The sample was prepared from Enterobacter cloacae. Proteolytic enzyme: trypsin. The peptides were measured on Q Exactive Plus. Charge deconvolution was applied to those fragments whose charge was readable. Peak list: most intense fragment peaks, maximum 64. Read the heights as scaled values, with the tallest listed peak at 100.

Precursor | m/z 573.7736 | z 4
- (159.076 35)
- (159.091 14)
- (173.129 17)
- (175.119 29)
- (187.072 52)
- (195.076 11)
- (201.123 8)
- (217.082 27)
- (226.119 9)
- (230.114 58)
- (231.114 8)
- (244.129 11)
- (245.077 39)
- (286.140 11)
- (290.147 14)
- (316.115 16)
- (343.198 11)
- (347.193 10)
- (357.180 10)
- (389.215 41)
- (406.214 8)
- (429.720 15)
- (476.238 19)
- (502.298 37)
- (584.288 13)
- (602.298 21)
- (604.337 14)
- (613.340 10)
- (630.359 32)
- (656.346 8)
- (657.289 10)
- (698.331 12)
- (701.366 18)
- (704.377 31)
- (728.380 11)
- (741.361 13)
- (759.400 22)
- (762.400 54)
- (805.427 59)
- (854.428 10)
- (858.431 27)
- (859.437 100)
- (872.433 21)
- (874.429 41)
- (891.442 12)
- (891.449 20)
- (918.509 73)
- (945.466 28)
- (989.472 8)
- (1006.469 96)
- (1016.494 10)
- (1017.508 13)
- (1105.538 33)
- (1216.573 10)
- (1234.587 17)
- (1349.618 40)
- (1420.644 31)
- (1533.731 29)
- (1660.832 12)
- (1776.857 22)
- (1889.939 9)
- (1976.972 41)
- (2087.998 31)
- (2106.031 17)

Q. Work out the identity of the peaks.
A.
  347.193 y3
  476.238 y4
  604.337 y5
  762.400 y7
  891.442 y8
  1006.469 y9
  1105.538 y10
  1234.587 y11
  1349.618 y12
  1420.644 y13
  1533.731 y14
  1776.857 y16
  1889.939 y17
  945.466 y17++
  1976.972 y18
  2106.031 y19
  187.072 b2
  316.115 b3
  872.433 b8
  1216.573 y11-H2O
  2087.998 y19-H2O
  854.428 b8-H2O
  159.076 a2
  173.129 int(SI-CO)
  201.123 int(SI)
  217.082 int(ES)
  244.129 int(DK)
  245.077 int(DE)

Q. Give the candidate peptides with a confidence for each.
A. ADESIDKLADEVDESAKEAEK
Estimated confidence: 99%

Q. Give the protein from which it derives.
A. Chaperone protein HtpG (htpG_1, A0A377M6L2), residues 362 to 382; the same sequence is also encoded elsewhere (other genes: 1).

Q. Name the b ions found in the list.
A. b2, b3 and b8.

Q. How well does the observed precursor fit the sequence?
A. The calculated m/z equals 573.7736; accordingly, the error equals 0.0 ppm.

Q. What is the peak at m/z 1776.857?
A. m/z 1776.857 = y16; the last 16 residues (DKLADEVDESAKEAEK), charge 1+.